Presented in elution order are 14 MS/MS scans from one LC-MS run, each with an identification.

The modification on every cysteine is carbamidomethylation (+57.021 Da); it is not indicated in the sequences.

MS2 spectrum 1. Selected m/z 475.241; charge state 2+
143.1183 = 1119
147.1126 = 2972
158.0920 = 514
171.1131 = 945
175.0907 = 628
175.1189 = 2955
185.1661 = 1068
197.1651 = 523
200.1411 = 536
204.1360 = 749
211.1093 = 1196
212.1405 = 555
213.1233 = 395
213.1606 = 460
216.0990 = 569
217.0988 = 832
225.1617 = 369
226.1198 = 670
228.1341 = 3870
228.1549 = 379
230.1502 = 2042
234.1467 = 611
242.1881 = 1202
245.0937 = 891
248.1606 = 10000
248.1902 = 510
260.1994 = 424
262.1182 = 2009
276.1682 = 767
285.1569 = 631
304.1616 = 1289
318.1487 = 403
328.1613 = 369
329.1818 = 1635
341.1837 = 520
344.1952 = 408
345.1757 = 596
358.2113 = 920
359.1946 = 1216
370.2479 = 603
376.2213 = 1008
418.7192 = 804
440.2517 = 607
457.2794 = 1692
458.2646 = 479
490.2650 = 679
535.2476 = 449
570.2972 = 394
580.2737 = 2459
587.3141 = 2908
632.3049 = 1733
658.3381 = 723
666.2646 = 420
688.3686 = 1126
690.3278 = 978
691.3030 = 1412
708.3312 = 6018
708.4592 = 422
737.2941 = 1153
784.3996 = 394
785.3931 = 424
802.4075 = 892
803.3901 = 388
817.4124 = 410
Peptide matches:
- FNTPQQSK - confident, 99%
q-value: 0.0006; Source protein: Obg-like ATPase 1 (Ola1, A0JPJ7); Position in protein: 387-394
Interpreted peaks:
y1+: 147.11
y5+: 587.31
b2+: 262.12
y6+: 688.37
y7+: 802.41
b2-NH3+: 245.09
y4+: 490.27
y5-H2O++: 285.16
y2+: 234.15
y3-NH3+: 345.18
y7-NH3+: 785.39
y3-H2O+: 344.20
y5-NH3+: 570.30
y7-H2O+: 784.40

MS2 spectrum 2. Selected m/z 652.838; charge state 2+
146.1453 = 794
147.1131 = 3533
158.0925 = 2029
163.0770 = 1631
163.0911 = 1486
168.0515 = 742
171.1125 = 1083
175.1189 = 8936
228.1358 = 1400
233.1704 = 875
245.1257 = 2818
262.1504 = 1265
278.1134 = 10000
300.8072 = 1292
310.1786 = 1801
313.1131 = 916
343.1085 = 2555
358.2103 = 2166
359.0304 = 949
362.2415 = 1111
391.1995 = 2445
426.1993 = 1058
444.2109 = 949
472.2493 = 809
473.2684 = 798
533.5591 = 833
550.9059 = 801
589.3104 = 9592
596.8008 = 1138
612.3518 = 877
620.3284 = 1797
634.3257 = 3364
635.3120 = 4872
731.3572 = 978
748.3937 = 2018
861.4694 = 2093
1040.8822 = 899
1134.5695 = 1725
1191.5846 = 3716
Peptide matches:
- IGGSEIQEESKK - confident, 99%
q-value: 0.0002; Source protein: Poly (ADP-ribose) polymerase family, member 9 (Parp9, A0A8I6AD67); Position in protein: 222-233
Interpreted peaks:
y11+: 1191.58
y1+: 147.11
y7+: 861.47
y6+: 748.39
y5+: 620.33
y10+: 1134.57
b3+: 228.14
y3+: 362.24
b2+: 171.11
b5-H2O+: 426.20
y6-NH3+: 731.36
b5+: 444.21
y4-H2O+: 473.27

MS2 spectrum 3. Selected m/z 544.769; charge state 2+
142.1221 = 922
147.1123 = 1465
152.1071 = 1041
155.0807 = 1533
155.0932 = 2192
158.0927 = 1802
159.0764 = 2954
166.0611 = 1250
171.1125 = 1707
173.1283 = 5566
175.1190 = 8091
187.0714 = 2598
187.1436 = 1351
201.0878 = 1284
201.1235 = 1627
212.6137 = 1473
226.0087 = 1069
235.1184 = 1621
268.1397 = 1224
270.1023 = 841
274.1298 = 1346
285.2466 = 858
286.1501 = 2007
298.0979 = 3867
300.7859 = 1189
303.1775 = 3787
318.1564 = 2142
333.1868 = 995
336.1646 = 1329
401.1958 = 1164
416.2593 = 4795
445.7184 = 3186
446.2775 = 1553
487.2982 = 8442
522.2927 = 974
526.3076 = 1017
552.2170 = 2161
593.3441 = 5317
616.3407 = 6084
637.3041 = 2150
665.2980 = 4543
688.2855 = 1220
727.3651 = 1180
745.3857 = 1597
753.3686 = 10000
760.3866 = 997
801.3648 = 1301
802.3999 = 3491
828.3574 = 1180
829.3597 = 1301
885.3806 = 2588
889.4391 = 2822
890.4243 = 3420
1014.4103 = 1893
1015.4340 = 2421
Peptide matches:
- TPHCFLTGR - confident, 99%
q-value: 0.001; Source protein: Isoaspartyl peptidase/L-asparaginase (Asrgl1, Q8VI04); Position in protein: 135-143
Interpreted peaks:
y6+: 753.37
y1+: 175.12
y5+: 593.34
y7+: 890.42
y7++: 445.72
b3-H2O+: 318.16
y1-NH3+: 158.09
a2+: 171.11
y4+: 446.28
b3+: 336.16
y3+: 333.19

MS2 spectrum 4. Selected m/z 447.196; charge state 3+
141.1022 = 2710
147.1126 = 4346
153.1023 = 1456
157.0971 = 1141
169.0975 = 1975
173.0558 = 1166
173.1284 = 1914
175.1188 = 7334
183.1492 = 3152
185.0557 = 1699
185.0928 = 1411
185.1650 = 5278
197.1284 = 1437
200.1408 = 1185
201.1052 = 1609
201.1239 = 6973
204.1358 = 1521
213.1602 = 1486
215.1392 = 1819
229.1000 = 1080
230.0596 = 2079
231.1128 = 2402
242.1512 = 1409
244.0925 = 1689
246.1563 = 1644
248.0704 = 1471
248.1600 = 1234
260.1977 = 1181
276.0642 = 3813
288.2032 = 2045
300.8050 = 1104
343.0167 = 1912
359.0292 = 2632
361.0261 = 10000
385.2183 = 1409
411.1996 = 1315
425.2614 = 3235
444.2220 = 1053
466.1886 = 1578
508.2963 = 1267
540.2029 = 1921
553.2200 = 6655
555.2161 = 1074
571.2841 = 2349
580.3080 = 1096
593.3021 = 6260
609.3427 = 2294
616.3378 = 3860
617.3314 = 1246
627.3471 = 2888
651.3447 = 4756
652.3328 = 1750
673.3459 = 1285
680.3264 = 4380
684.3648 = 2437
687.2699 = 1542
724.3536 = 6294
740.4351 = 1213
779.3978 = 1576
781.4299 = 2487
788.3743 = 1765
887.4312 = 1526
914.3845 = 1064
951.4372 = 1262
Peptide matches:
- CDIYDTM(ox)HLR - probable, 90%
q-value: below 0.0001; Source protein: NADH dehydrogenase [ubiquinone] 1 alpha subcomplex subunit 9, mitochondrial (Ndufa9, Q5BK63); Position in protein: 86-95
Interpreted peaks:
y1+: 175.12
b2+: 276.06
y3+: 425.26
y5-CH4SO+: 609.34
y2+: 288.20
y6+: 788.37
a2+: 248.07
y5+: 673.35
y4-CH4SO+: 508.30
y7+: 951.44

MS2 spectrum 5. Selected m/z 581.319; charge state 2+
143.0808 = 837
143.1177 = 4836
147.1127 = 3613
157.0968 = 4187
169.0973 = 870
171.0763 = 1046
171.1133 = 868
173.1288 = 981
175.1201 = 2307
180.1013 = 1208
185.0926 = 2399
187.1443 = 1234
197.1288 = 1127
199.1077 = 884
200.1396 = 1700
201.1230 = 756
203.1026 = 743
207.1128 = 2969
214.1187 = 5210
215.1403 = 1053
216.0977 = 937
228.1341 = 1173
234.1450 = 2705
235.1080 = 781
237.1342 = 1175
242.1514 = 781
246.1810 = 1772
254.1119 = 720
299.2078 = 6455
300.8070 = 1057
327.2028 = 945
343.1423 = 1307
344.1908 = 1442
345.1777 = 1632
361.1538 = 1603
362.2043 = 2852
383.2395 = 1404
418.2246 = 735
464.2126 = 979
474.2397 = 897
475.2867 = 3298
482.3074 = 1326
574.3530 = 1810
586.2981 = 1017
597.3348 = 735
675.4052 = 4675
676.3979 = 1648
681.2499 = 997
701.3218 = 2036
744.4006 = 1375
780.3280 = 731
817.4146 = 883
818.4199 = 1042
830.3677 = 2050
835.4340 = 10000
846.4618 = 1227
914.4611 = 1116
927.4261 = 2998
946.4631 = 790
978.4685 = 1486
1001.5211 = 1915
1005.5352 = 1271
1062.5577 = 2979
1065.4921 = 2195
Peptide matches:
- VGGICTVIQSK - confident, 99%
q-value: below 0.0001; Source protein: Glycogen [starch] synthase, liver (Gys2, P17625); Position in protein: 41-51
Interpreted peaks:
y7+: 835.43
a4+: 299.21
b3+: 214.12
internal GI-CO: 143.12
y6+: 675.41
b2+: 157.10
y1+: 147.11
y4+: 475.29
y10+: 1062.56
y3+: 362.20
y2+: 234.15
y5+: 574.35
y3-NH3+: 345.18
internal CTV: 361.15
y3-H2O+: 344.19
internal CTV-H2O: 343.14
y9+: 1005.54
internal GGI: 228.13
y7-NH3+: 818.42
internal TV-CO: 173.13
b4+: 327.20
internal QS: 216.10
internal ICTV: 474.24
y7-H2O+: 817.41
internal GI: 171.11
internal IQ: 242.15
internal TV: 201.12
y7++: 418.22
Looks chimeric with: AYPEDFYTR, 2+, precursor 581.27. Ions: y1+ 175.12, b2+ 235.11, y4+ 586.30, y5+ 701.32, y6+ 830.37, y7+ 927.43

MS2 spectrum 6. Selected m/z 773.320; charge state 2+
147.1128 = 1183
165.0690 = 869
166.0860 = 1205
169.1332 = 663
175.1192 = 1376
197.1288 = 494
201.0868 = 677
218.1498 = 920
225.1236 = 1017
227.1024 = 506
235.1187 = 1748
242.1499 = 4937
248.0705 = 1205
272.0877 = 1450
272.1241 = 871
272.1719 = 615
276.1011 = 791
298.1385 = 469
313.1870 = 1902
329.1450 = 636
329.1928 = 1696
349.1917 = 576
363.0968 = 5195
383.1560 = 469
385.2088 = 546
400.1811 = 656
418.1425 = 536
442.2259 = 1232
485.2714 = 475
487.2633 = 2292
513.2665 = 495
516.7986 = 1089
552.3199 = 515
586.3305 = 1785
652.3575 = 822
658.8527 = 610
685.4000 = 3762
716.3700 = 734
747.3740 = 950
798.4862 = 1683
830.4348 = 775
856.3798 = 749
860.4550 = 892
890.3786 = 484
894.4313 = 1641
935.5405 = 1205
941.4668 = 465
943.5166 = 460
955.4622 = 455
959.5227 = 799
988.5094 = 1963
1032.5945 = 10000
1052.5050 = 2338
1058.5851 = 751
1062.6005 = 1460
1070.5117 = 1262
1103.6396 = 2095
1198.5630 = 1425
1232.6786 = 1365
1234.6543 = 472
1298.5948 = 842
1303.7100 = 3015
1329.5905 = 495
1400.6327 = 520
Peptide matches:
- SCDMPVFENAM(ox)TK - probable, 90%
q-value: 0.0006; Source protein: Complement factor H (Cfh, Q91YB6); Position in protein: 508-520
Interpreted peaks:
b3+: 363.10
y9+: 1052.51
y9-CH4SO+: 988.51
b2+: 248.07
y1+: 147.11
y11+: 1298.59
y7+: 856.38
y8+: 955.46
Looks chimeric with: LQAEAPHIVVGTPGR, 2+, precursor 772.93. Ions: y1+ 175.12, b2+ 242.15, b3+ 313.19, y3+ 329.19, b4+ 442.23, y5+ 487.26, b5+ 513.27, y6+ 586.33, y7+ 685.40, b7+ 747.37, y8+ 798.49, y9+ 935.54, y10+ 1032.59, y12+ 1232.68, y13+ 1303.71

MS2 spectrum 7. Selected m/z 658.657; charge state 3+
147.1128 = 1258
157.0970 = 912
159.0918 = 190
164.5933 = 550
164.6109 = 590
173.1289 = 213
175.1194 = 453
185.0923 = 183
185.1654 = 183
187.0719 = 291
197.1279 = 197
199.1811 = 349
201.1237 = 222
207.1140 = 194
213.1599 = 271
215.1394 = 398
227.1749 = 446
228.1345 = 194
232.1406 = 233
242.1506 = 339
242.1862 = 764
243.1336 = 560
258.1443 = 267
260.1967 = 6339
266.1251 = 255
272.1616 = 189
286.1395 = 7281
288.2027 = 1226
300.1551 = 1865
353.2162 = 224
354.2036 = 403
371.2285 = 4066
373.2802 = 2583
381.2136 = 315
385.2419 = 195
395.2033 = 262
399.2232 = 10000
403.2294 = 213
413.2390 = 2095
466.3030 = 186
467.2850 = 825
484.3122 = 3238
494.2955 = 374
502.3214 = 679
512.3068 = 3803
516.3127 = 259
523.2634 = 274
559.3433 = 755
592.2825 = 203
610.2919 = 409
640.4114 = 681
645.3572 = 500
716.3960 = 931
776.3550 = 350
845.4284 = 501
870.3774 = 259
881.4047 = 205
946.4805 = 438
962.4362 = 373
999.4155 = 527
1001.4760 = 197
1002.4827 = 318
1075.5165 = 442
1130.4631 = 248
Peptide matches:
- GSIHSQPSSFTEAEIDIR - probable, 90%
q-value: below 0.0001; Source protein: Protein MON2 homolog (Mon2, D3ZCG3); Position in protein: 1554-1571
Interpreted peaks:
y2+: 288.20
y6+: 716.40
y7+: 845.43
y5+: 645.36
y1+: 175.12
y8+: 946.48
b6+: 610.29
b3+: 258.14
b4+: 395.20
y4+: 516.31
y3+: 403.23
b9+: 881.40
b6-H2O+: 592.28

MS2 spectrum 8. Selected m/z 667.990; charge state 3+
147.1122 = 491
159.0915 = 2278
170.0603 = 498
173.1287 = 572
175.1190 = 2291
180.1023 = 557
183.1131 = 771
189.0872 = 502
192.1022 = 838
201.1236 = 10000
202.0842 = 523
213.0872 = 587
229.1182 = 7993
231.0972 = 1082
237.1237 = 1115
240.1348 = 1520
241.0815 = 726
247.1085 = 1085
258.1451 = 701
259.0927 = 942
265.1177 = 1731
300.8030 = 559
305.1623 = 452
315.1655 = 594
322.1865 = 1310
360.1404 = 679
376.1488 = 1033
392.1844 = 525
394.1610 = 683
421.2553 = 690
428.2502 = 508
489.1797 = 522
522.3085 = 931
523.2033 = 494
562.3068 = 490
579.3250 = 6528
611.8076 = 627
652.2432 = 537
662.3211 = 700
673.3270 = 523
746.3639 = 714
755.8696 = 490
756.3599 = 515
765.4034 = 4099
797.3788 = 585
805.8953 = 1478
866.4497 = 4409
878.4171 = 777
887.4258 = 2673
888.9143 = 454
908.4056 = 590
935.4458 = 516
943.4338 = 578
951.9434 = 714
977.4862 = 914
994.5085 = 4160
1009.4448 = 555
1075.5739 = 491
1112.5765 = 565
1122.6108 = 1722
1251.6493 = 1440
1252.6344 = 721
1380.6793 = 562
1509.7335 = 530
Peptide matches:
- VEYTEEEKQTWGTVFR - confident, 99%
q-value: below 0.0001; Source protein: Phenylalanine-4-hydroxylase (Pah, P04176); Position in protein: 177-192
Interpreted peaks:
a2+: 201.12
b2+: 229.12
y5+: 579.33
y7+: 866.45
y8+: 994.51
y6+: 765.40
y14++: 887.43
y1+: 175.12
imm W: 159.09
internal YT: 265.12
y9+: 1122.61
internal EK-H2O: 240.13
y13++: 805.90
y10+: 1251.65
y2+: 322.19
internal YT-CO: 237.12
internal YT-H2O: 247.11
internal TE: 231.10
internal EYT-H2O: 376.15
internal EE: 259.09
y4+: 522.31
y8-NH3+: 977.49
y14-H2O++: 878.42
internal EE-H2O: 241.08
y12-H2O++: 746.36
y15++: 951.94
internal EK: 258.15
p-NH3+++: 662.32
y3+: 421.26
internal EYT: 394.16
internal TEE: 360.14
internal TE-H2O: 213.09
y13-NH3++: 797.38
y15-NH3++: 943.43
y11+: 1380.68
y12+: 1509.73
b3+: 392.18
internal TEEE: 489.18
internal EYTE: 523.20
y2-NH3+: 305.16

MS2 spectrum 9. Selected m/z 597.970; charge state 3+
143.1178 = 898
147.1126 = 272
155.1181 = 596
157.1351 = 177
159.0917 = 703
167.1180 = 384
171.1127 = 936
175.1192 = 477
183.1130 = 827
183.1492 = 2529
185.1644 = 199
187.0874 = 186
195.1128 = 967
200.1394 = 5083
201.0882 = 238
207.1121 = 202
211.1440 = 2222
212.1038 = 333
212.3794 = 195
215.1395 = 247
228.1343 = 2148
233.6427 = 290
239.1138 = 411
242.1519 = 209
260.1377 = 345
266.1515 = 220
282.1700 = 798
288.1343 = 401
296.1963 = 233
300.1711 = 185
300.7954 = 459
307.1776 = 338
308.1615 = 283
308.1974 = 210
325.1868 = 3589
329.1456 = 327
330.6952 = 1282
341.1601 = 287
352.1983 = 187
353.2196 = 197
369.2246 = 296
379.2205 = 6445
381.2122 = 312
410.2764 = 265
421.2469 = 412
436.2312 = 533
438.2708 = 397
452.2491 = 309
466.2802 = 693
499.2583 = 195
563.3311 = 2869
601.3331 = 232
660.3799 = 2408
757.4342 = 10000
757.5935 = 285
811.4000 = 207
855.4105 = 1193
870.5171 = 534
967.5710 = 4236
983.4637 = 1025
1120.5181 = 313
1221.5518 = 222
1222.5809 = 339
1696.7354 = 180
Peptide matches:
- VATWLTHQGSFQGGFR - probable, 90%
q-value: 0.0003
Interpreted peaks:
y8+: 855.41
y9+: 983.46
b2+: 171.11
a2+: 143.12
imm W: 159.09
y4+: 436.23
y1+: 175.12
y10+: 1120.52
y11+: 1221.55
y14++: 811.40
Looks chimeric with: NLPLPPPPPPR, 2+, precursor 597.85. Ions: b2+ 228.13, b3+ 325.19, y3+ 369.22, b4+ 438.27, y4+ 466.28, y5+ 563.33, y6+ 660.38, y7+ 757.43, y8+ 870.52, y9+ 967.57

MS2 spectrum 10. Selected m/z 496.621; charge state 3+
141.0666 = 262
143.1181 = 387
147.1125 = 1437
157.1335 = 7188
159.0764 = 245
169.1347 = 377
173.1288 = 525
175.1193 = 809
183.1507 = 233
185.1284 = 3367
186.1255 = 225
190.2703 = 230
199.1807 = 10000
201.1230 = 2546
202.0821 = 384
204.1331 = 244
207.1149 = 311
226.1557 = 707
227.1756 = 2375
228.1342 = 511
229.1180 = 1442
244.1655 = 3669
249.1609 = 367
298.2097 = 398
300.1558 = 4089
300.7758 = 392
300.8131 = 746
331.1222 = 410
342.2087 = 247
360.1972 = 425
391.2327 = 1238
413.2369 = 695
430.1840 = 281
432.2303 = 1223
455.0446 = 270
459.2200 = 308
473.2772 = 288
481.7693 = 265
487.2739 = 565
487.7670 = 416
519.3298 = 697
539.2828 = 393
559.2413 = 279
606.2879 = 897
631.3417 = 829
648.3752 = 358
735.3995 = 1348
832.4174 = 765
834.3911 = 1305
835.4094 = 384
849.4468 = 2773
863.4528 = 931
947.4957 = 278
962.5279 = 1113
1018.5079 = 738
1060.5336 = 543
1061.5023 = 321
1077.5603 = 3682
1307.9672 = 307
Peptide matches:
- IIAIDINSEKFPK - confident, 99%
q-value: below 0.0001; Source protein: All-trans-retinol dehydrogenase [NAD(+)] ADH4 (Adh4, Q64563); Position in protein: 224-236
Interpreted peaks:
a2+: 199.18
internal IA-CO: 157.13
internal AID: 300.16
y9+: 1077.56
y2+: 244.17
internal IA: 185.13
y7+: 849.45
internal ID-CO: 201.12
b2+: 227.18
internal ID: 229.12
y1+: 147.11
y6+: 735.40
y3+: 391.23
y8+: 962.53
y11++: 631.34
y7-NH3+: 832.42
y2-H2O+: 226.16
y4+: 519.33
internal IAID: 413.24
y9-NH3+: 1060.53
internal IN: 228.13
internal NSE: 331.12
b3+: 298.21
y9++: 539.28
internal NS: 202.08
y5+: 648.38
internal NSEK: 459.22
y8++: 481.77

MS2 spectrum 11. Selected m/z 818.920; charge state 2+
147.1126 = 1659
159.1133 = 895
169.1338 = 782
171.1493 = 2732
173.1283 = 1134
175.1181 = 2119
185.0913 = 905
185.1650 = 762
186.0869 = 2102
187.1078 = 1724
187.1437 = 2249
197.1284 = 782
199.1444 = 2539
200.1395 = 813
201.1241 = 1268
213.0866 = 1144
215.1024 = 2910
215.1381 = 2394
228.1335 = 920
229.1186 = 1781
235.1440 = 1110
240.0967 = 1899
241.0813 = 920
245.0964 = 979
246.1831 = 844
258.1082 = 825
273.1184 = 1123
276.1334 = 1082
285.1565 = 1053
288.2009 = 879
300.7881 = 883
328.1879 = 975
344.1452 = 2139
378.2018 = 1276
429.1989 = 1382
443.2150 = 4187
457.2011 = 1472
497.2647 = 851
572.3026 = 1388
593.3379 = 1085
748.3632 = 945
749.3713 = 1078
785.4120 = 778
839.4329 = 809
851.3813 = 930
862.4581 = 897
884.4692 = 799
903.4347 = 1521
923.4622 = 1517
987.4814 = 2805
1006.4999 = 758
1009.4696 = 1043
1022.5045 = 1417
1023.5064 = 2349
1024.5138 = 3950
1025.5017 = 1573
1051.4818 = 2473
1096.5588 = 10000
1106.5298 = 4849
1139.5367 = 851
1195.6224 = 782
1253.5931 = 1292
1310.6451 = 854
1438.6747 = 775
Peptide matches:
- VVGQFPFQDTELEK - probable, 90%
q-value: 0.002; Source protein: Exocyst complex component (Exoc6b, A0ABK0M2U2); Position in protein: 467-480
Interpreted peaks:
y9+: 1106.53
a2+: 171.15
b2+: 199.14
y1+: 147.11
y10+: 1253.59
y8+: 1009.47
y12+: 1438.67

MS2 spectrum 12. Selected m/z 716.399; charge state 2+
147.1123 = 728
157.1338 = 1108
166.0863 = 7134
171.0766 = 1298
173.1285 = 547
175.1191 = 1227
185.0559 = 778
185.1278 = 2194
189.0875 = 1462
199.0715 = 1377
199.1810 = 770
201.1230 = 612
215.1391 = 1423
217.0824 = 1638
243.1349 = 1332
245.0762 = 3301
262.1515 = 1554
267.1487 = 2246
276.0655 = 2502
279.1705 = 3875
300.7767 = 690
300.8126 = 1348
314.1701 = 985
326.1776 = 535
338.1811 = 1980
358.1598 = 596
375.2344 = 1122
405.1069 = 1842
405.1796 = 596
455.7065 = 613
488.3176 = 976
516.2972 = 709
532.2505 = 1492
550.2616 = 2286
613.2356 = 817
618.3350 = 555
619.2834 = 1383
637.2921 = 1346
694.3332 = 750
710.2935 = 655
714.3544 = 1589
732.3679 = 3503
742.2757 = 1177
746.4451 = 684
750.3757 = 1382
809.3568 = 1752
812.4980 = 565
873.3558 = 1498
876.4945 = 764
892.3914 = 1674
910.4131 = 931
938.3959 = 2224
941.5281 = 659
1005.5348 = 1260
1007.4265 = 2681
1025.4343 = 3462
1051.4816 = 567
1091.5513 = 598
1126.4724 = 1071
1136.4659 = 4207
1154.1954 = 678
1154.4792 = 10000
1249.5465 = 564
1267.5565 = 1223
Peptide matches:
- IAELEM(ox)QLLLSR - probable, 90%
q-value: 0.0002
Interpreted peaks:
b2+: 185.13
y2+: 262.15
y8+: 1005.53
y1+: 175.12
y3+: 375.23
a2+: 157.13
b3+: 314.17
y4+: 488.32
y7+: 876.49
y7-CH4SO+: 812.50
Looks chimeric with: ESPVHSICDELF, 2+, precursor 716.82. Ions: y1+ 166.09, b2+ 217.08, y2+ 279.17, b5+ 550.26, b6+ 637.29, b7+ 750.38, b9+ 1025.43, b10+ 1154.48, b11+ 1267.56

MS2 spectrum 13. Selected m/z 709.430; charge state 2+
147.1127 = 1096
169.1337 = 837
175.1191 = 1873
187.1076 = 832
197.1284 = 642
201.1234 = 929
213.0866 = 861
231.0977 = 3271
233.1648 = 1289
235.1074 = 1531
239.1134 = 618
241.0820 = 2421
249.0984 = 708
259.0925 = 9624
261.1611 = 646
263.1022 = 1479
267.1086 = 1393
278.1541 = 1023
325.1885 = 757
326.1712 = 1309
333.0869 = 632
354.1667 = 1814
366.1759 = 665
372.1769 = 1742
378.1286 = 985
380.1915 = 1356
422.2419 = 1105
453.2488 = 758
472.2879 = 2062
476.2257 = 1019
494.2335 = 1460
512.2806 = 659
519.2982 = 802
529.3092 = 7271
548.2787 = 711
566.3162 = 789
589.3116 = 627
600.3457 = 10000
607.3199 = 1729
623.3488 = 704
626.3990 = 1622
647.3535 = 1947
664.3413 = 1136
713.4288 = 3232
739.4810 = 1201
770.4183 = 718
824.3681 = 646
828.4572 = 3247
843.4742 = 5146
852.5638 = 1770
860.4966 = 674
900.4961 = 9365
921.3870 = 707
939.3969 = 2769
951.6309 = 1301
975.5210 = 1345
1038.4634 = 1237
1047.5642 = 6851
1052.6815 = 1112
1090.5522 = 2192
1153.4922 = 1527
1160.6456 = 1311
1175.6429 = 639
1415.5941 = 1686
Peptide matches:
- IDHTVLLGALPLR - probable, 90%
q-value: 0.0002; Source protein: Phosphatidylglycerophosphatase and protein-tyrosine phosphatase 1 (Ptpmt1, P0C089); Position in protein: 41-53
Interpreted peaks:
y1+: 175.12
y8+: 852.56
y6+: 626.40
y9+: 951.63
y7+: 739.48
y10+: 1052.68
a2+: 201.12
b5-H2O+: 548.28
b3+: 366.18
Looks chimeric with: EHINLGCDVDFDIAGPSIR, 3+, precursor 710.01. Ions: b2+ 267.11, b3+ 380.19, y4+ 472.29, b4+ 494.23, y5+ 529.31, y6+ 600.35, b5+ 607.32, b6+ 664.34, y7+ 713.43, b7+ 824.37, y8+ 828.46, b8+ 939.40, y9+ 975.52, b9+ 1038.46, y10+ 1090.55, b10+ 1153.49, b12+ 1415.59

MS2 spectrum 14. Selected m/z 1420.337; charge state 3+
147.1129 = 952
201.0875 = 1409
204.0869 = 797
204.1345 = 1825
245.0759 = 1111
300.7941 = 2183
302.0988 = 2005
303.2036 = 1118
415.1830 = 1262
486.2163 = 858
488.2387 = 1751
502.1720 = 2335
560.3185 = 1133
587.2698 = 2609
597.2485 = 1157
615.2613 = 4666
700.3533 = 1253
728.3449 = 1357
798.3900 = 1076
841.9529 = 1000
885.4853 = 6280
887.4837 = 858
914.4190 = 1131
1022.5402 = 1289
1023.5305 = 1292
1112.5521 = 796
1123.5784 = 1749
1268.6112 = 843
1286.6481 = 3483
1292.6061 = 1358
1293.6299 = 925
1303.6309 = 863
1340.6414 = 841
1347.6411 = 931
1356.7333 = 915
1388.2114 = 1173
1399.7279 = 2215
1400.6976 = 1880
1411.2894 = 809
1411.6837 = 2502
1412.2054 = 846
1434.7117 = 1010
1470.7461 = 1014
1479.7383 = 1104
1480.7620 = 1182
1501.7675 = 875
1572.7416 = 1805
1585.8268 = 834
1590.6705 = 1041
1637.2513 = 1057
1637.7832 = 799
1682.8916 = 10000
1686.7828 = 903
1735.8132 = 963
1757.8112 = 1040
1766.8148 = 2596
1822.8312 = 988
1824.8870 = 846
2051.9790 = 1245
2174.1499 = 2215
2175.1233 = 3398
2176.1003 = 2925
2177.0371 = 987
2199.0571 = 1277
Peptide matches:
- AEDEGIICVEGM(ox)AGGAVHIDYNCVPSVIYTHPEVAWVGK - probable, 90%
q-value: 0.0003; Source protein: Dihydrolipoyl dehydrogenase, mitochondrial (Dld, Q6P6R2); Position in protein: 366-404
Interpreted peaks:
y15+: 1682.89
y8+: 885.49
b6+: 615.26
y11+: 1286.65
a6+: 587.27
b5+: 502.17
y12+: 1399.73
internal DEG: 302.10
y2+: 204.13
y10+: 1123.58
b2+: 201.09
b7+: 728.34
y9+: 1022.54
internal DEGI: 415.18
a7+: 700.35
b6-H2O+: 597.25
y5+: 560.32
y3+: 303.20
internal ED: 245.08
y32-NH3++: 1757.81
y26++: 1434.71
y15++: 841.95
y1+: 147.11
y14+: 1585.83

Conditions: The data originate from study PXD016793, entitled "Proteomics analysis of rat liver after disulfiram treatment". Source species: Rattus norvegicus. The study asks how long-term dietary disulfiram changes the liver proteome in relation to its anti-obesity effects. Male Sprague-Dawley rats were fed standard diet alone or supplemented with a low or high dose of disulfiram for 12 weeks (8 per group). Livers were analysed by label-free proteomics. Sample conditions: strain: Sprague-Dawley; material: liver; treatment: none (standard diet alone); dose: 0 mg/kg body weight; medium: standard diet; time: 12 weeks. Proteins were cut into peptides with trypsin. Fragmentation was carried out by HCD, with Q Exactive as the instrument.